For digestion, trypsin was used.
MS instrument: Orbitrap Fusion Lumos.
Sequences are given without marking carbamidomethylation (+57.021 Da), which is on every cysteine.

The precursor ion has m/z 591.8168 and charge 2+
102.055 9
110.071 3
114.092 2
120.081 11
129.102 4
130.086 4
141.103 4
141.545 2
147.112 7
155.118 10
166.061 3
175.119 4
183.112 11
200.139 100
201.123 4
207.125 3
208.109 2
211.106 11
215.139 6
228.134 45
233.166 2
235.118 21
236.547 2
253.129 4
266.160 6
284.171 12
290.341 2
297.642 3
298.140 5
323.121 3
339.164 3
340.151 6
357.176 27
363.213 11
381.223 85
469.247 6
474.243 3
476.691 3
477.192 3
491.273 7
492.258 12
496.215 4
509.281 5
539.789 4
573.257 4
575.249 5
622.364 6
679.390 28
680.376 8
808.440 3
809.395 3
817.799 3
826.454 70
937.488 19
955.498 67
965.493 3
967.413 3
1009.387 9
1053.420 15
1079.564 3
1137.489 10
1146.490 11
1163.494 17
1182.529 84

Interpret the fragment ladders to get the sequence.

Precursor m/z 591.8168 at 2+ works out to 1181.619 Da neutral mass.

y fragments, read from the C-terminus, starting with one water and one proton (19.018):
y1 147.112: +128.094 = K
y2 284.171: +137.059 = H
y3 381.223: +97.052 = P
y4 509.281: +128.058 = Q
y5 622.364: +113.083 = L/I
y6 679.390: +57.026 = G
y7 826.454: +147.064 = F
y8 955.498: +129.044 = E
From the end of the y ladder to the whole peptide (MH+): 227.13 = a gap (could be A + R, or L/I + N, or Q + V, in either order)

b ions read from the N-terminal end; the starting point is a proton (1.007):
b2 228.134: +227.127 = a gap (could be A + R, or L/I + N, or Q + V, in either order)
b3 357.176: +129.042 = E

These singly charged ions give only part of the sequence: [227.127 Da]EFGLQPHK. Any L could be I.

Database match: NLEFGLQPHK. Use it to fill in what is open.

- NL: calculated 227.127, observed 227.127
Peptide mass: 1181.619 Da (calculated).

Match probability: 0.99
Fragment matches: imm(E) = 102.055; imm(H) = 110.071; imm(F) = 120.081; y1-H2O = 129.102; y1-NH3 = 130.086; y1 = 147.112; a2 = 200.139; PH-CO internal = 207.125; b2-NH3 = 211.106; b2 = 228.134; PH internal = 235.118; y2-H2O = 266.160; y2 = 284.171; b3-H2O = 339.164; b3-NH3 = 340.151; b3 = 357.176; y3-H2O = 363.213; y3 = 381.223; y8-H2O^2 = 469.247; y4-H2O = 491.273; y4-NH3 = 492.258; y4 = 509.281; y5 = 622.364; y6 = 679.390; y7 = 826.454; y8-H2O = 937.488; y8 = 955.498